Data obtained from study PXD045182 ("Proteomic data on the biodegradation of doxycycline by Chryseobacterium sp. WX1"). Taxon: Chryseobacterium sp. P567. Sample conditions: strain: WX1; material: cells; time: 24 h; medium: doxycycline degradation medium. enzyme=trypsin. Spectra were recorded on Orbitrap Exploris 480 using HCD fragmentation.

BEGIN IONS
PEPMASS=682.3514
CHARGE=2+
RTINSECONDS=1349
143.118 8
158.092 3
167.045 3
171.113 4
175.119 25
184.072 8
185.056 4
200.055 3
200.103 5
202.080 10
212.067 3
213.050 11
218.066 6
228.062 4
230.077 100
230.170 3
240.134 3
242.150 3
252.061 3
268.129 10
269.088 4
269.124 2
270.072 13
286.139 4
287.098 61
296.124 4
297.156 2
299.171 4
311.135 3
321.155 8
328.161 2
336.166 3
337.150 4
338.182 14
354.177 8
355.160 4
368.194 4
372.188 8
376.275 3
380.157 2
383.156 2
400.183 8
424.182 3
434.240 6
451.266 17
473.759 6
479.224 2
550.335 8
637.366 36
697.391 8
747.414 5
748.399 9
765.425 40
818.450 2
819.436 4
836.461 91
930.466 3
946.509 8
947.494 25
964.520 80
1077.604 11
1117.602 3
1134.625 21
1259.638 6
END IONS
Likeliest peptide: NDGLQAQSVLYR
Match probability: 99%
Mods: none; Backbone bonds with an ion: 10 of 11; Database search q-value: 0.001; Order taken from the database: N1-D2
Assignments:
ion	m/z
GL-CO internal	143.118
y1-NH3	158.092
GL internal	171.113
y1	175.119
QA internal	200.103
a2	202.080
b2-H2O	212.067
b2-NH3	213.050
b2	230.077
LQ internal	242.150
b3-H2O	269.088
b3-NH3	270.072
DGL internal	286.139
b3	287.098
GLQ internal	299.171
y2-NH3	321.155
QAQ internal	328.161
y2	338.182
a4	372.188
b4-NH3	383.156
b4	400.183
y3-NH3	434.240
y3	451.266
y8-H2O 2+	473.759
y4	550.335
y5	637.366
y6-H2O	747.414
y6-NH3	748.399
y6	765.425
y7-H2O	818.450
y7-NH3	819.436
y7	836.461
y8-H2O	946.509
y8-NH3	947.494
y8	964.520
y9	1077.604
y10-NH3	1117.602
y10	1134.625